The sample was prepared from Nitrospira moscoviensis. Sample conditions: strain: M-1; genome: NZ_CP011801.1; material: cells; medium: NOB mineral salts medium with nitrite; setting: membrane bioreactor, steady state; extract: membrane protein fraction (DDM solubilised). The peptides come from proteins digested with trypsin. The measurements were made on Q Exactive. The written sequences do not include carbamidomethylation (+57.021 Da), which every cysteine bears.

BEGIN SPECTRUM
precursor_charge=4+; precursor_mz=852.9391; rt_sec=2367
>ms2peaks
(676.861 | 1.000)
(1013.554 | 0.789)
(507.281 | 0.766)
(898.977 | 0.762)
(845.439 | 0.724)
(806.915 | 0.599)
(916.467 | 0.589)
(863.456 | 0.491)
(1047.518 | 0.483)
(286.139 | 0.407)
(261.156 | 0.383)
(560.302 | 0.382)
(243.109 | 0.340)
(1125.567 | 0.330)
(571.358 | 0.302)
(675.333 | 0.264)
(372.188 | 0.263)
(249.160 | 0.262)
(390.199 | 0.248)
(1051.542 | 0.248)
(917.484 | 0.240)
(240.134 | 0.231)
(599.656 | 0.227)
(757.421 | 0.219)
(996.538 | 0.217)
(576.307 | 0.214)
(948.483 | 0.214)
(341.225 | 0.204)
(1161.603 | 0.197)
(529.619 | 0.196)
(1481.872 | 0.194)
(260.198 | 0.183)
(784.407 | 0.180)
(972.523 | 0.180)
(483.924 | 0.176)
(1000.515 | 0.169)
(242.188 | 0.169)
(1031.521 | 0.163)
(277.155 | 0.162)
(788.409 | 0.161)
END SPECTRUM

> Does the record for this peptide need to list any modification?
Yes, this peptide has oxidation on M20.

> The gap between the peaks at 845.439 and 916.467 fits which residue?
Taking the difference yields 71.028, in agreement with alanine (A), residue mass 71.037.

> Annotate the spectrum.
- internal GAN, 243.11
- internal YL-CO, 249.16
- y2, 261.16
- internal YL, 277.16
- internal GLD, 286.14
- y3-H2O, 372.19
- y3, 390.20
- b13+++, 483.92
- b8++, 507.28
- y5, 560.30
- b16+++, 599.66
- y6, 675.33
- b12++, 676.86
- y7, 788.41
- b14++, 806.92
- y8, 845.44
- b15++, 863.46
- b16++, 898.98
- y9, 916.47
- b17++, 972.52
- b8-NH3, 996.54
- b8, 1013.55
- y10, 1047.52
- b19++, 1051.54

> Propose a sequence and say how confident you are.
* RIEVRFPDPGANPYLAFSAM(+15.99)LMAGLDGIENK: 0.95

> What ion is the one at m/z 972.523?
Peak at m/z 972.523, assigned b17++: the first 17 residues (RIEVRFPDPGANPYLAF), charge 2+.

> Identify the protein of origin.
Glutamine synthetase (glnA, A0A0K2G9R8), residues 355 to 385.

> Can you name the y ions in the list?
y2, y3, y5, y6, y7, y8, y9 and y10.